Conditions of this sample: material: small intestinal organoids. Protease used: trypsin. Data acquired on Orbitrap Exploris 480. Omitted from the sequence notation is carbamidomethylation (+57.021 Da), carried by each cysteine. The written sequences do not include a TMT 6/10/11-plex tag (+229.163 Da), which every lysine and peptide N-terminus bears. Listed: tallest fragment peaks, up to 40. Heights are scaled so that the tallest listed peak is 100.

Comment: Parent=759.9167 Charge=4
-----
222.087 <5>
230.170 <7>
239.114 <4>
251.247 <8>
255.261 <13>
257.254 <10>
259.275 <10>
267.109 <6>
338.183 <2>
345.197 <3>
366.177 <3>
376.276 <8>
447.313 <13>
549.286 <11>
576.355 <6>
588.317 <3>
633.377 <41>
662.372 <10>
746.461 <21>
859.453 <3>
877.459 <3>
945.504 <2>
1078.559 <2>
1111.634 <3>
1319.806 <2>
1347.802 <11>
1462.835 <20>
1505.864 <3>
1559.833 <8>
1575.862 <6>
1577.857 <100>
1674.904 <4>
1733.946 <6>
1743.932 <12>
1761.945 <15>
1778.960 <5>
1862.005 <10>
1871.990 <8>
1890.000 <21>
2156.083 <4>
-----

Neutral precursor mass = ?
3035.638 Da, where the mass equals 4 times (m/z − 1.00728).

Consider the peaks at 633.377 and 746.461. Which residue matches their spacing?
Difference 113.084, in line with leucine or isoleucine (L/I) (residue mass 113.084).

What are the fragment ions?
376.276: y1 +K | 447.313: y2 +A | 576.355: y3 +E | 633.377: y4 +G | 746.461: y5 +L | 345.197: b1 +N[+0.9840] | 549.286: b3 +GF | 662.372: b4 +I | 877.459: b6 +QS | 1347.802: b8 +LK | 1462.835: b9 +D | 1577.857: b10 +D | 1674.904: b11 +P | 1761.945: b12 +S | 1890.000: b13 +Q | 945.504: b13 2+ | 859.453: b6-H2O | 1559.833: b10-H2O | 1743.932: b12-H2O | 1871.990: b13-H2O | 1319.806: a8 | 1733.946: a12 | 1862.005: a13 | 588.317: internal KDD | 230.170: cleaved tag

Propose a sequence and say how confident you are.
  N[+0.9840]GFIQSLKDDPSQSTNVLGEAK (confidence 99%)